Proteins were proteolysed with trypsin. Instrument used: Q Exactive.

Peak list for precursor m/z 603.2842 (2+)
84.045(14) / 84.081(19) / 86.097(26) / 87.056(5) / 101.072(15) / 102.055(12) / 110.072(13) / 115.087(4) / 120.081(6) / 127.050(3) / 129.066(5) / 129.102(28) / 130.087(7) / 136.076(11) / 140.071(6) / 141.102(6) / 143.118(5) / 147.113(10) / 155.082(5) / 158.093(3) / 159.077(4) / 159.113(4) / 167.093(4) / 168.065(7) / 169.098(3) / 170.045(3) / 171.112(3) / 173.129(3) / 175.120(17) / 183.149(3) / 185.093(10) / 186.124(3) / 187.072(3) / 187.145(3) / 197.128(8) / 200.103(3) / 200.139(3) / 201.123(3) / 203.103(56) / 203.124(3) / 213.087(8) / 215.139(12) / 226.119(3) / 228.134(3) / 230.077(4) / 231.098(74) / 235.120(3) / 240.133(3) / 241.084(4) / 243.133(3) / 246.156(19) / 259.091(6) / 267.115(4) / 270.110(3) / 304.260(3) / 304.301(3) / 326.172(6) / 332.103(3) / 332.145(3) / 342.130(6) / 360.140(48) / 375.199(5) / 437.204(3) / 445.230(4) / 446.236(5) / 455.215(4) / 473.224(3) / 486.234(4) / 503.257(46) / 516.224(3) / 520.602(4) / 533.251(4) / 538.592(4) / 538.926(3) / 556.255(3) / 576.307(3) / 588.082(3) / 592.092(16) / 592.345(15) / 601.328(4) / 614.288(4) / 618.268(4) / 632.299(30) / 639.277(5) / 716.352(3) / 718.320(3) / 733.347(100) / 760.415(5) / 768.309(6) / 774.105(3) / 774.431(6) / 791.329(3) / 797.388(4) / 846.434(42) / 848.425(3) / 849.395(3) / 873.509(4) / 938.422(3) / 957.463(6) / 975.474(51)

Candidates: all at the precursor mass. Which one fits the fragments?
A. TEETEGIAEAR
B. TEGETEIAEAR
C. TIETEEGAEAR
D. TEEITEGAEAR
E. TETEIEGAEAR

D, which is TEEITEGAEAR.

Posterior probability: 99%
Interpreted peaks:
  175.120 y1
  246.156 y2
  375.199 y3
  446.236 y4
  503.257 y5
  632.299 y6
  733.347 y7
  846.434 y8
  975.474 y9
  231.098 b2
  360.140 b3
  473.224 b4
  158.093 y1-NH3
  486.234 y5-NH3
  614.288 y6-H2O
  957.463 y9-H2O
  213.087 b2-H2O
  342.130 b3-H2O
  455.215 b4-H2O
  203.103 a2
  332.145 a3
  445.230 a4
  101.072 internal GA-CO
  129.066 internal GA
  159.077 internal EG-CO
  187.072 internal EG
  187.145 internal IT-CO
  197.128 internal IT-H2O
  215.139 internal IT
  241.084 internal EE-H2O
  243.133 internal EI
  259.091 internal EE
  84.045 imm. E-H2O
  86.097 imm. L/I
  102.055 imm. E